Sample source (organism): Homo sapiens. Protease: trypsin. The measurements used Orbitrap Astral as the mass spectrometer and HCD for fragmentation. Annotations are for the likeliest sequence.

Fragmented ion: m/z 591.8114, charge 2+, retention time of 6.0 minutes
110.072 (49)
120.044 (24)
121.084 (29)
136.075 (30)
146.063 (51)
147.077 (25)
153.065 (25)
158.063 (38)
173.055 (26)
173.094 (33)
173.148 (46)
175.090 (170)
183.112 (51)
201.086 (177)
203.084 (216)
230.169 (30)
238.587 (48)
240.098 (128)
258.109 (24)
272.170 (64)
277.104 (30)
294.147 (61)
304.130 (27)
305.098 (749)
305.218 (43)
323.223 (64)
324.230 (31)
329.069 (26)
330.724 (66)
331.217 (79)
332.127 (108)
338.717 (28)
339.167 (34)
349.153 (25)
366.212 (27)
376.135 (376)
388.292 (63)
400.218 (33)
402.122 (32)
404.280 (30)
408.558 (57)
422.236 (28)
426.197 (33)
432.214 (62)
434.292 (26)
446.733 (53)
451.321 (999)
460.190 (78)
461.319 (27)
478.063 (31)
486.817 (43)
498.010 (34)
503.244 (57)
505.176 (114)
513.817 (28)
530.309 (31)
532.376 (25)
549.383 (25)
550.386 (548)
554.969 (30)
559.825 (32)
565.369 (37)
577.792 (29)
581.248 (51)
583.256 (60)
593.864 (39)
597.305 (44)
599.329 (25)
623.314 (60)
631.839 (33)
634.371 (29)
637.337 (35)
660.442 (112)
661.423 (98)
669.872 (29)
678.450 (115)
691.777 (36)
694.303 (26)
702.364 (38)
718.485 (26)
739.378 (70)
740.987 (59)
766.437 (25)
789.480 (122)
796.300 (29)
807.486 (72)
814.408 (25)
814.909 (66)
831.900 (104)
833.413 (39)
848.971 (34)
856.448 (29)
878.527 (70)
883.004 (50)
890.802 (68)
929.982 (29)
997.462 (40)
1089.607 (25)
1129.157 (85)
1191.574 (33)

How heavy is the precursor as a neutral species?
Neutral mass: 1181.608 Da; formula: (m/z − 1.00728) × 2.

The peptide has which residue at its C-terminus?
Lysine [K].

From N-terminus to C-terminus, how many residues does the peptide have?
It contains 7 residues.

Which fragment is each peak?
{"y1": 451.321, "y2": 550.386, "y3": 678.450, "y4": 807.486, "y5": 878.527, "b2": 305.098, "b3": 376.135, "b4": 505.176, "y1-17": 434.292, "y2-18": 532.376, "y3-17": 661.423, "y4-18": 789.480, "a1": 146.063, "a2": 277.104, "internal AE-28": 173.094, "internal MA-28": 175.090, "internal AE": 201.086, "internal MA": 203.084, "internal EQ-18": 240.098, "internal EQ": 258.109, "internal MAE": 332.127}

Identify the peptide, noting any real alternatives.
[Acetyl]-MMAEQVK[TMTpro]
ID confidence: very strong

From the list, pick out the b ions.
b2, b3 and b4.

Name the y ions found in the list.
y1, y2, y3, y4 and y5.

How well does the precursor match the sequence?
Error -2.2 ppm vs. calculated m/z 591.8127.

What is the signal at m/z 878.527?
The peak at m/z 878.527 belongs to y5, i.e. the last 5 residues (AEQVK), charge 1+.